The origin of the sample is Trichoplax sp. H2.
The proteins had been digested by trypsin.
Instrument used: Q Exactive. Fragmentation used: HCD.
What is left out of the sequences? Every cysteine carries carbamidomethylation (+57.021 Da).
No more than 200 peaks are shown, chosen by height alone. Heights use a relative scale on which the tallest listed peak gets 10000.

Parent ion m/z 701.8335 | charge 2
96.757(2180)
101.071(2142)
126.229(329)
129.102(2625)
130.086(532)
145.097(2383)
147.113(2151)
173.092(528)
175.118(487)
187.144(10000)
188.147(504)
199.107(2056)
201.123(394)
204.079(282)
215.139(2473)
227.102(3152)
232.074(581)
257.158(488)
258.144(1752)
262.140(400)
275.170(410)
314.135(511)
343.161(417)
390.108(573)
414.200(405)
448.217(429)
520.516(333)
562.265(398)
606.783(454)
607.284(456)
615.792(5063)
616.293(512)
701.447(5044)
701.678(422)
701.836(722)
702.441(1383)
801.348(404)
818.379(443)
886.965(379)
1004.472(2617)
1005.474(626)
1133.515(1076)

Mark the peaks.
101.071 = Q immonium | 129.102 = y1-H2O+ | 130.086 = y1-NH3+ | 145.097 = a2+ | 147.113 = y1+ | 173.092 = b2+ | 262.140 = y2+ | 314.135 = int. PES | 448.217 = y3+ | 562.265 = y4+ | 606.783 = y10-H2O++ | 607.284 = y10-NH3++ | 615.792 = y10++ | 616.293 = y10++ isotope | 701.836 = precursor++ | 801.348 = y6-NH3+ | 818.379 = y6+ | 1004.472 = y8+ | 1005.474 = y8+ isotope | 1133.515 = y9+

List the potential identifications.
1. TAPESVQQNWDK	99%

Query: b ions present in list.
b2.